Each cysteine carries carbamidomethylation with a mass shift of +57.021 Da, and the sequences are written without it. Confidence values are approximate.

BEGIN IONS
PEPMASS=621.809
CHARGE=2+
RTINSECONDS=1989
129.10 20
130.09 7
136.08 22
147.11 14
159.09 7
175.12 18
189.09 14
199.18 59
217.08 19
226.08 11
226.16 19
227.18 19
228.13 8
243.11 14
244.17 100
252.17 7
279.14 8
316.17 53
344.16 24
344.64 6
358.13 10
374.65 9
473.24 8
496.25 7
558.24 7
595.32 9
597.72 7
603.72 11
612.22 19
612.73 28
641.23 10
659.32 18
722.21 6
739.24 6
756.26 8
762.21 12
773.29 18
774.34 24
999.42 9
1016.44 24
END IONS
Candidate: ILNQDWNDPK, very strong
PTMs: none | Molecular formula: C55H83N15O18 | Monoisotopic mass: 1241.6041 Da | Bond coverage: 6 of 9 | From protein: Ribonuclease 3 (DROSHA, Q9NRR4) | Measured neutral mass: 1241.603 Da
Explained peaks: y(1)-H2O 129.10; y(1)-NH3 130.09; y(1) 147.11; W immonium 159.09; a(2) 199.18; y(2)-H2O 226.16; b(2) 227.18; int LN 228.13; int NQ 243.11; y(2) 244.17; int NQD 358.13; y(4) 473.24; y(5) 659.32; y(6) 774.34; y(8)-NH3 999.42; y(8) 1016.44

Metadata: Derived from Homo sapiens. Ion dissociation was performed by HCD.